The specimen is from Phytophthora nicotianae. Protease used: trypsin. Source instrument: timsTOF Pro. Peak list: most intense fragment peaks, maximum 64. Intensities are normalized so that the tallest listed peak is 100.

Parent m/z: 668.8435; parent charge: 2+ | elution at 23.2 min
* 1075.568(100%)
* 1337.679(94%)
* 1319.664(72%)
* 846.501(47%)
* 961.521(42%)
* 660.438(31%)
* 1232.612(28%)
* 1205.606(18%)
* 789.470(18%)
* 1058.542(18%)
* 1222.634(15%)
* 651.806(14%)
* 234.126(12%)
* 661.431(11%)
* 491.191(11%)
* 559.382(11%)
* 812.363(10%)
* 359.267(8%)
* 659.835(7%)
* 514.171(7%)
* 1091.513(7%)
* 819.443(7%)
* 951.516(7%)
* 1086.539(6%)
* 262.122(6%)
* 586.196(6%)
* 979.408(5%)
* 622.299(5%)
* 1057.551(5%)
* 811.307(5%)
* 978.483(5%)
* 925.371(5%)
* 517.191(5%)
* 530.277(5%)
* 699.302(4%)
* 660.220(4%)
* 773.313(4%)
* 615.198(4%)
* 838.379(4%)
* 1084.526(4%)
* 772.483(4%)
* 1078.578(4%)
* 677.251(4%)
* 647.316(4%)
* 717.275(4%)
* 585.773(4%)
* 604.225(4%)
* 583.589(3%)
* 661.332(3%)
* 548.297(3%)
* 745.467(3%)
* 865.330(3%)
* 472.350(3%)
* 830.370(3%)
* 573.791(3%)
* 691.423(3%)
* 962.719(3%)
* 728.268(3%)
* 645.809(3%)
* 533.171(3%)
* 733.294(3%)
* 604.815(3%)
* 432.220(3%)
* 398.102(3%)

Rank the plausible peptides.
- NFNDGETSIIVK (firm)

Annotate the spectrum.
m/z 234.13: a2
m/z 262.12: b2
m/z 359.27: y3
m/z 472.35: y4
m/z 491.19: b4
m/z 559.38: y5
m/z 659.84: precursor-18^2
m/z 660.22: b6-17
m/z 660.44: y6
m/z 677.25: b6
m/z 789.47: y7
m/z 846.50: y8
m/z 865.33: b8
m/z 961.52: y9
m/z 1057.55: y10-18
m/z 1058.54: y10-17
m/z 1075.57: y10
m/z 1091.51: b10
m/z 1205.61: y11-17
m/z 1222.63: y11

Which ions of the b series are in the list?
b2, b4, b6, b8 and b10.

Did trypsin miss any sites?
Missed sites: 0.

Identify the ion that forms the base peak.
The identity of the m/z 1075.568 peak is y10: the last 10 residues (NDGETSIIVK), charge 1+.

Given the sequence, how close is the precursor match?
A theoretical m/z of 668.8408 puts the error at +4.0 ppm.